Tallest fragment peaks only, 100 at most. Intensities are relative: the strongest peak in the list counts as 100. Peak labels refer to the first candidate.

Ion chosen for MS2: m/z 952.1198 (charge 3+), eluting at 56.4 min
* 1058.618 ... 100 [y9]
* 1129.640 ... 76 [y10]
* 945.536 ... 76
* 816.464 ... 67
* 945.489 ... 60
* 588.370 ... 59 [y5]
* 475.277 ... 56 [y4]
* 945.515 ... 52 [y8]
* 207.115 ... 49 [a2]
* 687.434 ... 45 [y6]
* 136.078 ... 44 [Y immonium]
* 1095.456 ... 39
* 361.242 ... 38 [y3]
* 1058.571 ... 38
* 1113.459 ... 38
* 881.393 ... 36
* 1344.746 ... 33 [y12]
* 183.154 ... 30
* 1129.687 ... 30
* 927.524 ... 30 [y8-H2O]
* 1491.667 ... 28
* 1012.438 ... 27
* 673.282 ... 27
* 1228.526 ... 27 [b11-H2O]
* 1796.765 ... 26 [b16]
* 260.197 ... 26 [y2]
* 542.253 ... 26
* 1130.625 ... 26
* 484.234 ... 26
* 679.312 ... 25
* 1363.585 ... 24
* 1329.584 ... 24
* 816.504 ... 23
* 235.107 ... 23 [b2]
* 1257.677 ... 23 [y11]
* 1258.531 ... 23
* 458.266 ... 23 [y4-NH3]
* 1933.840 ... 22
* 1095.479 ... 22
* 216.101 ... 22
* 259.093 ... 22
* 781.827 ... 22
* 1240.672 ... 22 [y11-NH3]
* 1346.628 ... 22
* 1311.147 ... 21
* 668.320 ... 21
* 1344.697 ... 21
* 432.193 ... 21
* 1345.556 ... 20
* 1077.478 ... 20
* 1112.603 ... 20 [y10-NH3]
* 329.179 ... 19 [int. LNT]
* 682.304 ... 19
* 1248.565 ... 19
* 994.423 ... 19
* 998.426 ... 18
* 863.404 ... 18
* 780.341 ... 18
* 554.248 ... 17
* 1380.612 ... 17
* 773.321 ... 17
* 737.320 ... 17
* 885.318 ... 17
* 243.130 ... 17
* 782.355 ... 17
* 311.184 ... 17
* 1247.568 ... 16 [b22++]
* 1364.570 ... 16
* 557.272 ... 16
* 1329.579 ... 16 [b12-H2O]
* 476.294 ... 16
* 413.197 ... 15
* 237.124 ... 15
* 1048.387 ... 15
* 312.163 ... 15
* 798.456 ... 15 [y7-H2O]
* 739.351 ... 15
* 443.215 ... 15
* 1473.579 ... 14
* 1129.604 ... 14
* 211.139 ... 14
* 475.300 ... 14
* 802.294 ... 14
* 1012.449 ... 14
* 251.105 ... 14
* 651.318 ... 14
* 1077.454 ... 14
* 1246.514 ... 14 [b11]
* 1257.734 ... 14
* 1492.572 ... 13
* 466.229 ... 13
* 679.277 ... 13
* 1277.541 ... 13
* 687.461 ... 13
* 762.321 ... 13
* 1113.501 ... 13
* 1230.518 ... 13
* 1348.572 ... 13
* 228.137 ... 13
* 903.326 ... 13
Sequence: YAPLSDEHTTMTYSQALEEVLNTLK (confidence 0.90)
Monoisotopic mass: 2853.3742 Da | Explained intensity: 35% | Neutral mass: 2853.338 Da

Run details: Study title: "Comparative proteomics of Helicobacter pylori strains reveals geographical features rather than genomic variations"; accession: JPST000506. Sample conditions: organism: Helicobacter pylori. Digestion enzyme: trypsin.